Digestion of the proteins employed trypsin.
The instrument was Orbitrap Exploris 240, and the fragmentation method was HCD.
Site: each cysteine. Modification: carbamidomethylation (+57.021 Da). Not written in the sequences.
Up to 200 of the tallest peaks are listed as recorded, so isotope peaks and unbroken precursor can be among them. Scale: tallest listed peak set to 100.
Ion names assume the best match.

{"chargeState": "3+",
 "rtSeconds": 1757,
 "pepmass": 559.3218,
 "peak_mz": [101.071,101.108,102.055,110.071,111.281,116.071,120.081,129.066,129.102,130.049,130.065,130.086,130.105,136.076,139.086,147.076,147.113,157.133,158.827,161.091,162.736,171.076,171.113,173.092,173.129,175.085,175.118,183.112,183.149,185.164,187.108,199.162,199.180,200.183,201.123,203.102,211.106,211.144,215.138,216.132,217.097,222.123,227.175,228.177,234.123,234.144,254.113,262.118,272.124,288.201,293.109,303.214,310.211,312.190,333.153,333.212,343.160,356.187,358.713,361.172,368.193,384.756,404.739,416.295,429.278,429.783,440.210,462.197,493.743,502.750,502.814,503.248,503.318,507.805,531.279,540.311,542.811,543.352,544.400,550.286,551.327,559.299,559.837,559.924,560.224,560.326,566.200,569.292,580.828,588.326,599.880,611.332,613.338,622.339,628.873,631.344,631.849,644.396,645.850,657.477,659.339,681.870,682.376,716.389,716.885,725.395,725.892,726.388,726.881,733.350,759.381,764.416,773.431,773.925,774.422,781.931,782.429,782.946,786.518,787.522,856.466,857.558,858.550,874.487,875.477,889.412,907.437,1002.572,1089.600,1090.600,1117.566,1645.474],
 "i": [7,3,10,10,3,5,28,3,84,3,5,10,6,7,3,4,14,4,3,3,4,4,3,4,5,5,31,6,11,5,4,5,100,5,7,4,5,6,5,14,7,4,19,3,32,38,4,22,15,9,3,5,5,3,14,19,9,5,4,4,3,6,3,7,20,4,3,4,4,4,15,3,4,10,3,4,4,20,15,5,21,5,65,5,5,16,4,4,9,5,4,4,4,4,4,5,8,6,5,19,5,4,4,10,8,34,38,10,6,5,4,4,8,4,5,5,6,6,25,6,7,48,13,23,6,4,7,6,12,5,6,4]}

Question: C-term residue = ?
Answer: Lysine, written K.

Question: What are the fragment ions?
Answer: K immonium (101.108), E immonium (102.055), y1-H2O (129.102), y1-NH3 (130.086), y1 (147.113), a2 (199.180), a2 13C (200.183), y4-NH3++ (215.138), y2-H2O (216.132), b2 (227.175), b2 13C (228.177), y2 (234.144), internal-PIV (310.211), internal-TPI (312.190), y3 (333.212), internal-STTA (361.172), y4-NH3 (429.278), y5 (543.352), y11++ (580.828), y12-H2O++ (622.339), y12++ (631.344), y12++ 13C (631.849), y6 (644.396), y13++ (681.870), y13++ 13C (682.376), y14-H2O++ (716.389), y14-H2O++ 13C (716.885), y14++ (725.395), y14++ 13C (725.892), y14++ 13C2 (726.388), y7 (773.431), y15++ (781.931), y15++ 13C (782.429), y8-H2O (856.466), y8 (874.487), y9 (1002.572), y10 (1089.600), y10 13C (1090.600)

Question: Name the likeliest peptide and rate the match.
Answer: IISTTASKTETPIVSK [firm, 99%]

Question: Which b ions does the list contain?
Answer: b2.

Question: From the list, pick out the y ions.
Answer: y1, y2, y3, y5, y6, y7, y8, y9, y10, y11, y12, y13, y14 and y15.

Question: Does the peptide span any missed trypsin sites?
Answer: 1 missed, following K8.

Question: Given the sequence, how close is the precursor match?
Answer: Calculation gives m/z 559.3207, hence an error of +1.9 ppm.